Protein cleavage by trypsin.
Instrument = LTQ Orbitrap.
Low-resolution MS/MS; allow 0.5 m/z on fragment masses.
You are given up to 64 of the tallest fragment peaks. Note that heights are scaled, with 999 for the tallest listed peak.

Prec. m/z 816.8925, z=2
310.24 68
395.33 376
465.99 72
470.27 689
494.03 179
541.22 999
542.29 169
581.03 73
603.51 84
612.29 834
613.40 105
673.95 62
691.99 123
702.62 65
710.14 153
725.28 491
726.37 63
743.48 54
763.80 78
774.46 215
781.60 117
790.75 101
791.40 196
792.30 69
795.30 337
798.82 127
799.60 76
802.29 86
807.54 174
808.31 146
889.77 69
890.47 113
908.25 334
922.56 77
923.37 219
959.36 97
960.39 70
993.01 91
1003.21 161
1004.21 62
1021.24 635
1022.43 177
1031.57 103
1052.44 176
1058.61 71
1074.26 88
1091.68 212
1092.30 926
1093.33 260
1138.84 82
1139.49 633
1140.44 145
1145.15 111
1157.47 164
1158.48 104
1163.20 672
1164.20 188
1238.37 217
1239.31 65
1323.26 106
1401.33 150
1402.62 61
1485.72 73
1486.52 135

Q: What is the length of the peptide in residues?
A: Peptide length = 14 residues.

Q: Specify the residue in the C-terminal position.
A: The residue is lysine (K).

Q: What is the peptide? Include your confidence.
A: C(+57.02)AYVSEVVLAAC(+57.02)YK
Assignment confidence: 0.99

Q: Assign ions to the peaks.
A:
- y2, 310.24
- y3, 470.27
- y4, 541.22
- y5, 612.29
- y6, 725.28
- y8, 923.37
- y9, 1052.44
- y10, 1139.49
- y11, 1238.37
- b4, 494.03
- b5, 581.03
- b6, 710.14
- b8, 908.25
- b9, 1021.24
- b10, 1092.30
- b11, 1163.20
- b12, 1323.26
- b13, 1486.52
- a4, 465.99
- y4 isotope, 542.29
- y5 isotope, 613.40
- y6 isotope, 726.37
- b9 isotope, 1022.43
- b10 isotope, 1093.33
- y10 isotope, 1140.44
- b11 isotope, 1164.20
- y11 isotope, 1239.31

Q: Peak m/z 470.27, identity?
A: You are looking at y3 at m/z 470.27, which corresponds to the last 3 residues (CYK), charge 1+.

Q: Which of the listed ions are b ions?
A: b4, b5, b6, b8, b9, b10, b11, b12 and b13.

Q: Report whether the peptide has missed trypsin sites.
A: No, none.